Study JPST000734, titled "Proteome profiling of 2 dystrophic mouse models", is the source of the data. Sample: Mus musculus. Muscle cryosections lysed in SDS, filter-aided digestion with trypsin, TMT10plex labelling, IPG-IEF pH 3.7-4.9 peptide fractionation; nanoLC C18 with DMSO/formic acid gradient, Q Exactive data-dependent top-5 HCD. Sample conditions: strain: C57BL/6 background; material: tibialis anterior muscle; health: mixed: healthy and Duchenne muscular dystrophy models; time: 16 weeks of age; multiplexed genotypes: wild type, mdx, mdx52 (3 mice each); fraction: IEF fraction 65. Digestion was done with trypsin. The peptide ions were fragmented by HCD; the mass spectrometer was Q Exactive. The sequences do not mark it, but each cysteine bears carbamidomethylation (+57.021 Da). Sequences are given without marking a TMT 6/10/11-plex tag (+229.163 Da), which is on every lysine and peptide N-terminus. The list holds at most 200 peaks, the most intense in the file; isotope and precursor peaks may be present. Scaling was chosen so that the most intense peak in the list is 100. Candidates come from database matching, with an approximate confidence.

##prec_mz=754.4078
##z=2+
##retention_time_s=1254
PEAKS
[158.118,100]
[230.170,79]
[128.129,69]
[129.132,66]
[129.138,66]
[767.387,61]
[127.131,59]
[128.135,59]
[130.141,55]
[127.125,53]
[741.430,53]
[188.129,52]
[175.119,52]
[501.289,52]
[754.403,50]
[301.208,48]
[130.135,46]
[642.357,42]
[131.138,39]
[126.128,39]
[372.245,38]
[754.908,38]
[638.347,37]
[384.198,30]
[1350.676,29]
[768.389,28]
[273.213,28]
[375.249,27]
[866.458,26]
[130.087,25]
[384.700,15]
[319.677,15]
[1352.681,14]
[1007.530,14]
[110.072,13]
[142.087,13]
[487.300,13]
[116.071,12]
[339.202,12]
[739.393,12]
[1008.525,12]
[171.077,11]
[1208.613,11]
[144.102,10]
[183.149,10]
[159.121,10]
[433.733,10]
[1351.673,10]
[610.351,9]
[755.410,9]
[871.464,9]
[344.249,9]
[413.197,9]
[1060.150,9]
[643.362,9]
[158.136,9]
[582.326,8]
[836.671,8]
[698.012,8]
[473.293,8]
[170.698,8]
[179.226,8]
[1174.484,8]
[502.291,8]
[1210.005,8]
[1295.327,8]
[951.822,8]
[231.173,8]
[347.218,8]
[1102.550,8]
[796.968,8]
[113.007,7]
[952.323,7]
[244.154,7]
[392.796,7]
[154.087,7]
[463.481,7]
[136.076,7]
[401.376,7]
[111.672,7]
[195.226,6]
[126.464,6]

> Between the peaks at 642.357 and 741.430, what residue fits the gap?
The match is valine (V): gap 99.073, residue mass 99.068.

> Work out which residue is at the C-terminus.
R, arginine.

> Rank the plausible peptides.
AAEHEVPLQER (0.99)

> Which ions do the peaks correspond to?
imm H	110.07
reporter ion	126.13
reporter ion	127.13
reporter ion	127.13
reporter ion	128.13
reporter ion	128.14
reporter ion	129.13
reporter ion	129.14
reporter ion	130.14
reporter ion	130.14
reporter ion	131.14
y1	175.12
whole tag	230.17
whole tag isotope	231.17
a1	273.21
b1	301.21
int. PLQ	339.20
a2	344.25
b2	372.25
b5^2+	384.20
b5^2+ isotope	384.70
b6^2+	433.73
a3	473.29
b3	501.29
b3 isotope	502.29
a4	610.35
b4	638.35
y5	642.36
y5 isotope	643.36
a5	739.39
y6	741.43
precursor^2+	754.40
precursor^2+ isotope	754.91
precursor^2+ 2nd isotope	755.41
b5	767.39
b5 isotope	768.39
b6	866.46
y8	1007.53
y8 isotope	1008.53

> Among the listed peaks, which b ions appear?
b1, b2, b3, b4, b5 and b6.

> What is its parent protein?
RAB11-binding protein RELCH (Relch, Q148V7), residues 228 to 238.

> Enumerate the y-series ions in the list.
y1, y5, y6 and y8.

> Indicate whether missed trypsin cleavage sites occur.
Zero.